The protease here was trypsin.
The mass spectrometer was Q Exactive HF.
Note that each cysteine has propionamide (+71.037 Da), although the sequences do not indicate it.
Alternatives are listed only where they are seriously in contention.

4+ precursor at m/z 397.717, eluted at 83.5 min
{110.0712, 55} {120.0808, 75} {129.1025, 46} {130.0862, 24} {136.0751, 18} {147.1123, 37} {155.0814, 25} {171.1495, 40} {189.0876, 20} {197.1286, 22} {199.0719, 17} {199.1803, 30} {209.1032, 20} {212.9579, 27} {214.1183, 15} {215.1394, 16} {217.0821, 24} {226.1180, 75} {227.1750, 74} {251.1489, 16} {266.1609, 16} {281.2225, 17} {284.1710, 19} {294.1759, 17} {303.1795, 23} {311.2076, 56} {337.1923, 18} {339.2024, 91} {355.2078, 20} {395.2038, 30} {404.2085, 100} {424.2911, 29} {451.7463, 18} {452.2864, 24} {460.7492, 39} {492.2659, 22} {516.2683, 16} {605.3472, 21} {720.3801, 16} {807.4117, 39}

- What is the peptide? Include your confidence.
  LPGALSELSDLHAHK
Match probability: 99%

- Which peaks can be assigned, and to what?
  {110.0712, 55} [imm(H)] {120.0808, 75} [none] {129.1025, 46} [y(1)-H2O] {130.0862, 24} [y(1)-NH3] {136.0751, 18} [none] {147.1123, 37} [y(1)] {155.0814, 25} [internal PG] {171.1495, 40} [none] {189.0876, 20} [internal SE-CO] {197.1286, 22} [none] {199.0719, 17} [internal SE-H2O] {199.1803, 30} [none] {209.1032, 20} [internal HA] {212.9579, 27} [none] {214.1183, 15} [none] {215.1394, 16} [none] {217.0821, 24} [internal SE] {226.1180, 75} [internal PGA] {227.1750, 74} [none] {251.1489, 16} [internal LH] {266.1609, 16} [y(2)-H2O] {281.2225, 17} [none] {284.1710, 19} [y(2)] {294.1759, 17} [none] {303.1795, 23} [y(5)++] {311.2076, 56} [a(4)] {337.1923, 18} [none] {339.2024, 91} [b(4)] {355.2078, 20} [y(3)] {395.2038, 30} [y(7)-H2O++] {404.2085, 100} [y(7)++] {424.2911, 29} [a(5)] {451.7463, 18} [y(8)-H2O++] {452.2864, 24} [b(5)] {460.7492, 39} [y(8)++] {492.2659, 22} [y(4)] {516.2683, 16} [y(9)-H2O++] {605.3472, 21} [y(5)] {720.3801, 16} [y(6)] {807.4117, 39} [y(7)]

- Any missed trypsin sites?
  No, none.

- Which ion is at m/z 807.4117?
  The peak at m/z 807.4117 is assigned to y(7), which represents the last 7 residues (SDLHAHK), charge 1+.